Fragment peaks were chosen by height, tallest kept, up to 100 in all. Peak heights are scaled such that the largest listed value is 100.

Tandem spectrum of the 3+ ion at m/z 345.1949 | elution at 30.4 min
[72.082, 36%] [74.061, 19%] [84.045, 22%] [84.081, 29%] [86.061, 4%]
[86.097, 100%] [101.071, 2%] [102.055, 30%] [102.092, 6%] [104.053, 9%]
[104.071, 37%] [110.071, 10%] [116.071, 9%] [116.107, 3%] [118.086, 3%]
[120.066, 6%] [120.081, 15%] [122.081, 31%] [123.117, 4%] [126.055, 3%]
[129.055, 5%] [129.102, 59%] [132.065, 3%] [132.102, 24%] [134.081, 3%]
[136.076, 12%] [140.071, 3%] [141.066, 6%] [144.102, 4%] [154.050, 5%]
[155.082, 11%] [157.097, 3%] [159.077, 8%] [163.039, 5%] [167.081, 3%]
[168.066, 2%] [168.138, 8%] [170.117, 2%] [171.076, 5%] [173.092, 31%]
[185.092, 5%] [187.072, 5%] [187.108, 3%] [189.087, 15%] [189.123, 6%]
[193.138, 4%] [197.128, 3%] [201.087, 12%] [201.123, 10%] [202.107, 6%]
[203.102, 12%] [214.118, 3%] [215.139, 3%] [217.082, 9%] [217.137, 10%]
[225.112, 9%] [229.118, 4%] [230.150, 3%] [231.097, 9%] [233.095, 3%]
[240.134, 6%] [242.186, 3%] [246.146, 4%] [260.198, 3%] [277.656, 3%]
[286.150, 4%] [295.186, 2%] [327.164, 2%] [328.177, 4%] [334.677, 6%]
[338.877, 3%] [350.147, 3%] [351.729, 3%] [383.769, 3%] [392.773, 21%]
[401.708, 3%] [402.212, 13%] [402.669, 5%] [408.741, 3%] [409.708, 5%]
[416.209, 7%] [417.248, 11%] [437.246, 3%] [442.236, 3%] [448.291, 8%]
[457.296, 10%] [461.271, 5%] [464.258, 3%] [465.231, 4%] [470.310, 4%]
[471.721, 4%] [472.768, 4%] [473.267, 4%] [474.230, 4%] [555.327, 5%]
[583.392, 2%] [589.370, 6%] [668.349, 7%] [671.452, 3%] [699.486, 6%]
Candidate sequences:
- AEMLKVNKT - very strong, 99%
Chemical formula: C44H80N12O14S; Error: -0.9 ppm; Share of listed intensity explained: 38%; Bond coverage: 5 of 8; Source protein: Tropomodulin-3 (TMOD3, Q9NYL9); Protein's organism: Homo sapiens; Precursor neutral mass: 1032.563 Da
Fragment annotation:
86.097,immonium L/I
72.082,immonium V
173.092,a2
102.055,y1-H2O
84.081,immonium K-NH3
84.045,immonium E-H2O
74.061,immonium T
201.087,b2
417.248,y7^2+
104.053,immonium M
116.071,y2-NH3^2+
589.370,y5
120.066,y1
461.271,y4
473.267,y8-H2O^2+ M+1
472.768,y8-H2O^2+
470.310,KVNK internal
328.177,b6-NH3^2+
351.729,y6^2+
230.150,y2-H2O
295.186,y5^2+

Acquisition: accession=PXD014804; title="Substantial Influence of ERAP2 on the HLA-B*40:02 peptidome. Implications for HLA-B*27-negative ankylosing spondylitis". The sample was obtained from Homo sapiens. The study asks how the aminopeptidase ERAP2 shapes the peptide repertoire presented by HLA-B*40:02, an MHC class I allele linked to ankylosing spondylitis. HLA-B*40:02-bound peptides from wild-type and CRISPR ERAP2-knockout C1R-B*40:02 transfectant cells were compared by label-free quantitative LC-MS/MS, with three independent preparations per cell line. The sample: strain: HMy2.C1R transfected with HLA-B*40:02; material: B lymphoblastoid cells; extract: HLA class I-bound peptides (W6/32 immunoaffinity, acid elution). Was there a digestion step? No, the peptides were measured without protease treatment. These are HCD spectra acquired on Q Exactive.